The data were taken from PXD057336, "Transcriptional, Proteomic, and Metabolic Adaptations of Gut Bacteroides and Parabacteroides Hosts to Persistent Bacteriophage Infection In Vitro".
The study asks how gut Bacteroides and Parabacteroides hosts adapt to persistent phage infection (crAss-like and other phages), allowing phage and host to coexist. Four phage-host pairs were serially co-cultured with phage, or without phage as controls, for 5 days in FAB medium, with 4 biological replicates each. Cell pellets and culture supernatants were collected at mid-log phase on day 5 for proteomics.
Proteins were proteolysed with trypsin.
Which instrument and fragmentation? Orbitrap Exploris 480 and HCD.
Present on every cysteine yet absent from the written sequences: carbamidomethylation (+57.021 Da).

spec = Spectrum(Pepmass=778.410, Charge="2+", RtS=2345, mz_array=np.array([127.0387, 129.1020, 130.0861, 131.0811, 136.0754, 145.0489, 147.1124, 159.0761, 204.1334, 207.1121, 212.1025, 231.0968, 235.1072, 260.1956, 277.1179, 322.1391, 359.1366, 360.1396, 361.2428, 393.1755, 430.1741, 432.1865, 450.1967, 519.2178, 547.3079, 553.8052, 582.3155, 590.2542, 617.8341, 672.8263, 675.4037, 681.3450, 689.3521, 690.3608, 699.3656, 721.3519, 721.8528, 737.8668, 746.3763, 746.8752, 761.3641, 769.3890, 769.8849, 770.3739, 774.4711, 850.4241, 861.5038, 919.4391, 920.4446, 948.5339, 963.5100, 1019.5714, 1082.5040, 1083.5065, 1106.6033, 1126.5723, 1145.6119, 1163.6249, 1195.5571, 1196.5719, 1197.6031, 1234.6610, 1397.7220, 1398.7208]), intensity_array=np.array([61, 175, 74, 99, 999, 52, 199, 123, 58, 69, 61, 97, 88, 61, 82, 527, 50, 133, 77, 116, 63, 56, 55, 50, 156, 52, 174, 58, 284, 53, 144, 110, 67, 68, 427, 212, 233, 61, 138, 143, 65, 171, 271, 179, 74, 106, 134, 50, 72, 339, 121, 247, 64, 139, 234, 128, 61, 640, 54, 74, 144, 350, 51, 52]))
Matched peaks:
147.1124,y1 +K
260.1956,y2 +L
361.2428,y3 +T
547.3079,y5 +GE
675.4037,y6 +K
774.4711,y7 +V
861.5038,y8 +S
948.5339,y9 +S
1019.5714,y10 +A
1106.6033,y11 +S
553.8052,y11^2+
1163.6249,y12 +G
582.3155,y12^2+
1234.6610,y13 +A
617.8341,y13^2+
1397.7220,y14 +Y
699.3656,y14^2+
159.0761,b2 +SA
322.1391,b3 +Y
393.1755,b4 +A
450.1967,b5 +G
1195.5571,b13
129.1020,y1-18
130.0861,y1-17
1145.6119,y12-18
690.3608,y14-18^2+
432.1865,b5-18
519.2178,b6-18
590.2542,b7-18
131.0811,a2
769.3890,precursor-18^2+
769.8849,precursor-17^2+
207.1121,AY-28 internal
231.0968,ET internal
235.1072,AY internal
136.0754,Y immonium
1398.7208,y14 isotope
Peptide candidates:
- SAYAGSASSVKGETLK (90%)
Elemental formula: C66H110N18O25; Calculated mass: 1554.7890 Da; Explained intensity: 72%; Bond coverage: 13 of 15; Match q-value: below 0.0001; Precursor neutral mass: 1554.805 Da; Order not fixed by the main ion series: S1-A2, G12-E13